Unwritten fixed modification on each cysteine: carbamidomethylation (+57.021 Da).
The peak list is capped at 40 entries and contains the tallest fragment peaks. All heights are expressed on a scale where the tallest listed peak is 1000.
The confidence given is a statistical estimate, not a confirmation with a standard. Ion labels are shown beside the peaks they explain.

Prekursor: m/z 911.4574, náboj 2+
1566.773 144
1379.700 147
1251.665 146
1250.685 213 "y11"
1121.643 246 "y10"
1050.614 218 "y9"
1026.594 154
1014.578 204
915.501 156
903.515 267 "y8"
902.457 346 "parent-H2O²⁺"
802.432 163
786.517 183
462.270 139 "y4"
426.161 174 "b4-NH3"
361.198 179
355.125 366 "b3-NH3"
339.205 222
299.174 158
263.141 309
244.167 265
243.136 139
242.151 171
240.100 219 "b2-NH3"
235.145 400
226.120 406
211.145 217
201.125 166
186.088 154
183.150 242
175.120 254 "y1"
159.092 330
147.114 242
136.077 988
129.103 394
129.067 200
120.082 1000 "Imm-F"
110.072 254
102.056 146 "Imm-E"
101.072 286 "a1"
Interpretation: QQDAEEAFSQILSSLR (probable, 90%)
Cleavages seen: 6 of 15 | Protein match: Ubiquitin carboxyl-terminal hydrolase (UBP6, A0A1D8PC77) | Species: Candida albicans | Order taken from the database: Q1-E5, S9-L12, S13-L15

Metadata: Species sampled: Candida albicans. Sample details: material: isolated mitochondria; extract: FASP trypsin digest. Digestion enzyme: trypsin. Fragmentation: HCD; instrument: LTQ Orbitrap Elite.